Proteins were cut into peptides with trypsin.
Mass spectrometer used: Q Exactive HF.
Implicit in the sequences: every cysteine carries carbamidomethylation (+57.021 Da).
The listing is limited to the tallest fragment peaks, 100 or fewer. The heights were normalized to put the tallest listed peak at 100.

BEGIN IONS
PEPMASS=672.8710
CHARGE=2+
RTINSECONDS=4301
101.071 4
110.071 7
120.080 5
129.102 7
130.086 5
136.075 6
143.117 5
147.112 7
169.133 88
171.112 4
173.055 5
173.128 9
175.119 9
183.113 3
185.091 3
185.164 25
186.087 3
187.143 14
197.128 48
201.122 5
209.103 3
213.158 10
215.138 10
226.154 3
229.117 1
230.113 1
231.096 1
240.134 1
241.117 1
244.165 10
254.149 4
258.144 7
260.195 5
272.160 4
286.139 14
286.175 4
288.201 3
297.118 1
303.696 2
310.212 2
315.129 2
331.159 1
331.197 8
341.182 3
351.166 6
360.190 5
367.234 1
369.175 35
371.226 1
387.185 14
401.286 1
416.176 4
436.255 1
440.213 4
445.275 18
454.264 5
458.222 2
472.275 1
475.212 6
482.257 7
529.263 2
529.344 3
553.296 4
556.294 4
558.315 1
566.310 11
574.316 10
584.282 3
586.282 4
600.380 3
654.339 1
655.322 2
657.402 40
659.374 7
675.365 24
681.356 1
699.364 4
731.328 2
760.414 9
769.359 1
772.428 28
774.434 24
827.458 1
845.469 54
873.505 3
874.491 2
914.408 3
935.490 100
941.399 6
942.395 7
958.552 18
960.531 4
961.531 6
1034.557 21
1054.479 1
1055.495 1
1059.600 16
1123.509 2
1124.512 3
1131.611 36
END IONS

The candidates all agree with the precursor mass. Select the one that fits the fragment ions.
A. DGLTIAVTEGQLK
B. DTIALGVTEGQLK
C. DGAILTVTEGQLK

DGLTIAVTEGQLK, option A. Matched b and y fragment ions: 12 for A, 6 for B and 7 for C.

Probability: 99%
Peak annotations:
immonium Q: 101.071
y1-18: 129.102
y1-17: 130.086
y1: 147.112
b2: 173.055
internal GLT-18: 254.149
a3: 258.144
y2: 260.195
internal GLT: 272.160
b3: 286.139
internal TIA: 286.175
internal EGQ-18: 297.118
internal EGQ: 315.129
b4-18: 369.175
y3-17: 371.226
b4: 387.185
internal TEGQ: 416.176
y4: 445.275
b5-18: 482.257
b6-18: 553.296
y5: 574.316
y6: 675.365
y7: 774.434
y8-18: 827.458
y8: 845.469
y9: 958.552
y10: 1059.600
Likely also present: IVPVYDGAQILR (2+), giving y1 175.119, b2 213.158, y2 288.201, b3 310.212, y3 401.286, y4 529.344, y5 600.380, y6 657.402, y7 772.428, y8 935.490, y9 1034.557, y10 1131.611